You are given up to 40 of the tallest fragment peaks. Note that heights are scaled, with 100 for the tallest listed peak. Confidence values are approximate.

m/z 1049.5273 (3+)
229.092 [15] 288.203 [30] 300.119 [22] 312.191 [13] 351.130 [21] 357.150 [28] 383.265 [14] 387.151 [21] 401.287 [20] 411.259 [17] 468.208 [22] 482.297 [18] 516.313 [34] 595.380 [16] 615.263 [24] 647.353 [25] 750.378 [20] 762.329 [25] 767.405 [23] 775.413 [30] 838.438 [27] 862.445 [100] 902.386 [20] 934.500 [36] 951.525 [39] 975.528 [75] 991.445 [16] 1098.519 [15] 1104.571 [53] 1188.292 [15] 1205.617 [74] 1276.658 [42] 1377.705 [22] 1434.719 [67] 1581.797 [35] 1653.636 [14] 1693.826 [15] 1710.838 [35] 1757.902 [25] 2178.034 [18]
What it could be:
* NNQPTLVAIPDSSVEFGTATEISQMDIIR (99%)
Modifications: none
Formula: C135H220N36O48S
Monoisotopic mass: 3145.5601 Da
Precursor error: -0.0 ppm
Explained intensity: 84%
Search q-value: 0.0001
From protein: Metalloendopeptidase (LOC115586110, A0A671XG76)
Taxon: Sparus aurata
Observed mass: 3145.560 Da
Residues the ladder does not order: P4-V7, P10-V14, I28-R29
Peak assignments:
b2: 229.092
y2: 288.203
PDS internal: 300.119
PTL internal: 312.191
b3: 357.150
PDSS internal: 387.151
y3: 401.287
PTLV internal: 411.259
PTLVA internal: 482.297
y4: 516.313
PTLVAI internal: 595.380
PDSSVE internal: 615.263
y5: 647.353
b7-NH3: 750.378
b7: 767.405
y6: 775.413
b8: 838.438
y7: 862.445
b9-NH3: 934.500
b9: 951.525
y8: 975.528
y20^2: 1098.519
y9: 1104.571
y10: 1205.617
y11: 1276.658
y12: 1377.705
y13: 1434.719
y14: 1581.797
y15: 1710.838
y20-H2O: 2178.034

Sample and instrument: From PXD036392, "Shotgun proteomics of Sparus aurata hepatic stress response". Sample organism: Sparus aurata. Digestion of the proteins employed trypsin. The instrument was Q Exactive.